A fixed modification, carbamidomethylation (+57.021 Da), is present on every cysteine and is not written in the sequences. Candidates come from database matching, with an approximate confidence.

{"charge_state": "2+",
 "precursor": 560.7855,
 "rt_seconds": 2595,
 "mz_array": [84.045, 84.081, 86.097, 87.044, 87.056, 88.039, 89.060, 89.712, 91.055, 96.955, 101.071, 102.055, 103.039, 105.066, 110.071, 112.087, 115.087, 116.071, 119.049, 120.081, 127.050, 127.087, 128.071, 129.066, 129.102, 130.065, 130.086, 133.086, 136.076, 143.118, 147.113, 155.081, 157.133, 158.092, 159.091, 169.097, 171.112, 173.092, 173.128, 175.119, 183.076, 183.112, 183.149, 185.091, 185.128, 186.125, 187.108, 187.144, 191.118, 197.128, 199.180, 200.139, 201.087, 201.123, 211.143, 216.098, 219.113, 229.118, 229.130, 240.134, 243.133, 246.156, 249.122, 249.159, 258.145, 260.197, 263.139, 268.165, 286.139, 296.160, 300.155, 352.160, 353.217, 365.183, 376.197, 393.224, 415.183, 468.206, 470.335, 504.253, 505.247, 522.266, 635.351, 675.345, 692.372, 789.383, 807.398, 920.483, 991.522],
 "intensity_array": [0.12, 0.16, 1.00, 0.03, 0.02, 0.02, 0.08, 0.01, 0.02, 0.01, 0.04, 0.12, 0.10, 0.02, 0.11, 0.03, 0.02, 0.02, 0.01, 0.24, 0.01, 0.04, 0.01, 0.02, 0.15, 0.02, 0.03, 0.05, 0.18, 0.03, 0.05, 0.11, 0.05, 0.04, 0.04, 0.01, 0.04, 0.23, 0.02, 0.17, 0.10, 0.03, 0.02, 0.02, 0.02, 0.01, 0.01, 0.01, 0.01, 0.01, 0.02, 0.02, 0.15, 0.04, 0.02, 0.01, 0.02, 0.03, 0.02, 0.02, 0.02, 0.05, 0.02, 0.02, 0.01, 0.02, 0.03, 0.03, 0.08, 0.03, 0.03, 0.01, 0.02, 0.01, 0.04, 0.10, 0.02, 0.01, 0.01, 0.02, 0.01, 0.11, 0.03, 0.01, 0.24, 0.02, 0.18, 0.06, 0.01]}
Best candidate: EALDGLEFAR
Conf.: 80%
Close rivals: EALDGIEFAR (20%)
I/L variants: identical fragment masses.
Neutral mass: 1119.556 Da
Assignments (first sequence):
84.045	imm. E-H2O
86.097	imm. L/I
88.039	imm. D
102.055	a1+
112.087	imm. R-NH3
120.081	imm. F
143.118	internal GL-CO
157.133	internal AL-CO
158.092	y1-NH3+
171.112	internal GL
173.092	a2+
175.119	y1+
183.076	b2-H2O+
185.128	internal AL
191.118	internal FA-CO
201.087	b2+
201.123	internal LD-CO
219.113	internal FA
229.118	internal LD
229.130	y2-NH3+
243.133	internal LE
246.156	y2+
286.139	internal LDG
296.160	b3-H2O+
300.155	internal ALD
376.197	y3-NH3+
393.224	y3+
415.183	internal DGLE
468.206	b5-H2O+
504.253	y4-H2O+
522.266	y4+
635.351	y5+
675.345	y6-NH3+
692.372	y6+
789.383	y7-H2O+
807.398	y7+
920.483	y8+
991.522	y9+

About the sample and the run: Peptides were generated by digestion with trypsin. Fragmented using HCD.